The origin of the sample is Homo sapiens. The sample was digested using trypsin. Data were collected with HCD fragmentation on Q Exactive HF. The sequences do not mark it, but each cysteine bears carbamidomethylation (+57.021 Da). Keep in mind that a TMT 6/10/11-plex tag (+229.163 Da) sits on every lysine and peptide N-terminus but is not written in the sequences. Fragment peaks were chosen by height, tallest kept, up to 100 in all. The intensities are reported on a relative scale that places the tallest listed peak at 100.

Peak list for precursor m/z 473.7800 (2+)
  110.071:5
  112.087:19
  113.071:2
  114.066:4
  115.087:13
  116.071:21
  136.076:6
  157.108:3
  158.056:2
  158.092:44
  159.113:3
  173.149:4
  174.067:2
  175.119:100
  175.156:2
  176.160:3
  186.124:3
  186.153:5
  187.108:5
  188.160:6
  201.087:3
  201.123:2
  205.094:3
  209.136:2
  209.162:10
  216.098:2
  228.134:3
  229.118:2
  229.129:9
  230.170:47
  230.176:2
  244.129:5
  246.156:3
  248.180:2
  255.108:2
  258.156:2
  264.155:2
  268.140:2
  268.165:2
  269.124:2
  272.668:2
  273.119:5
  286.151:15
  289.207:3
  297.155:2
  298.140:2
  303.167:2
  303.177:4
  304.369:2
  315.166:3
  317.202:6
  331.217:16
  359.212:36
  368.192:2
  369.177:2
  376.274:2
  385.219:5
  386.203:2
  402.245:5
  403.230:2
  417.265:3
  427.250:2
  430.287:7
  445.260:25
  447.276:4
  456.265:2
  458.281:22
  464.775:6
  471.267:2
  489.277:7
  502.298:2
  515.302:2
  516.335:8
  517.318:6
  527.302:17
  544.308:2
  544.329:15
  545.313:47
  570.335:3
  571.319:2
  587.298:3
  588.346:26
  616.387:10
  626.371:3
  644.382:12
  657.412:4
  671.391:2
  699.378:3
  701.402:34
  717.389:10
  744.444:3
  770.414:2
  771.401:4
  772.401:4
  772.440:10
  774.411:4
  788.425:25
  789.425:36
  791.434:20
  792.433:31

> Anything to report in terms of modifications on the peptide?
No modifications to list.

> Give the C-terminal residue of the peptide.
Arginine, i.e. R.

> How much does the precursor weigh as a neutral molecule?
945.545 Da, found by subtracting 1.00728 from the m/z and multiplying the difference by 2.

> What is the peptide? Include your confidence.
1) EVSVGAR, secure, 99%

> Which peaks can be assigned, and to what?
112.09: imm. R-NH3, 157.11: y1-H2O, 158.09: y1-NH3, 159.11: internal VS-CO, 175.12: y1, 187.11: internal VS, 228.13: internal VGA, 229.13: y2-NH3, 230.17: cleaved tag, 244.13: internal SVG, 246.16: y2, 286.15: y3-NH3, 303.18: y3, 315.17: internal SVGA, 331.22: a1, 359.21: b1, 385.22: y4-NH3, 402.25: y4, 430.29: a2, 458.28: b2, 464.78: precursor-H2O^2, 471.27: y5-H2O, 489.28: y5, 517.32: a3, 527.30: b3-H2O, 545.31: b3, 570.34: y6-H2O, 571.32: y6-NH3, 588.35: y6, 616.39: a4, 626.37: b4-H2O, 644.38: b4, 701.40: b5, 744.44: a6, 772.44: b6

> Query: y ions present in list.
y1, y2, y3, y4, y5 and y6.

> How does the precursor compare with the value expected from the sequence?
theoretical_mz=473.7796; error=+0.9 ppm.